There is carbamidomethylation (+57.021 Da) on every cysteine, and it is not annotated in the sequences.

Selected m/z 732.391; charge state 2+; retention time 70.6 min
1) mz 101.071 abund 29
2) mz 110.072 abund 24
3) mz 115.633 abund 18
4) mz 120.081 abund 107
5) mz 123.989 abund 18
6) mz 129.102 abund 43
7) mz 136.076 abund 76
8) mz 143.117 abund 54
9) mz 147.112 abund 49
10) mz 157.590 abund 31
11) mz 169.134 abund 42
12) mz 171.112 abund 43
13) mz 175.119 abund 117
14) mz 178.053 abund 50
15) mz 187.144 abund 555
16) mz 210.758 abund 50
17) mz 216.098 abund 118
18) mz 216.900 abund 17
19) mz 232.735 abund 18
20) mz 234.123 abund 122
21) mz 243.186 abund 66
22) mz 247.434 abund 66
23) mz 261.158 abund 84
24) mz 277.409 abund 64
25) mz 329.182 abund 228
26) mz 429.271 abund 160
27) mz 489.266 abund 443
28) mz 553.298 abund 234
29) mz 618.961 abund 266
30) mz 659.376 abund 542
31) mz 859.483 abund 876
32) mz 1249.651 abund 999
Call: TINFESLGIGGLDK
Reliability: probable
Mods: none | Elemental formula: C65H106N16O22 | Monoisotopic mass: 1462.7668 Da | Bonds covered: 6 of 13 | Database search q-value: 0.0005 | Protein match: Vesicle-fusing ATPase (CHLRE_10g461250v5, A8I175) | Location: 194-207 | Taxon: Chlamydomonas reinhardtii | Observed mass: 1462.767 Da | Residues whose order the peaks leave open: T1-I2, F4-E5, S6-L7, G8-I9, G10-D13
Matched peaks: imm F 120.081 | y1-H2O 129.102 | internal-LG-CO 143.117 | y1 147.112 | internal-LG 171.112 | a2 187.144 | b3 329.182 | y5 489.266 | y7 659.376 | y9 859.483 | y12 1249.651

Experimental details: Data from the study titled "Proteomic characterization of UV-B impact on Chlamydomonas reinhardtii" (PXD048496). Origin (species): Chlamydomonas reinhardtii. Sample details: material: cells, membrane-enriched pellet; treatment: control (UV-B blocked); time: 16 h; medium: High Salt Medium. The proteins were cleaved with trypsin. Which instrument? Q Exactive HF.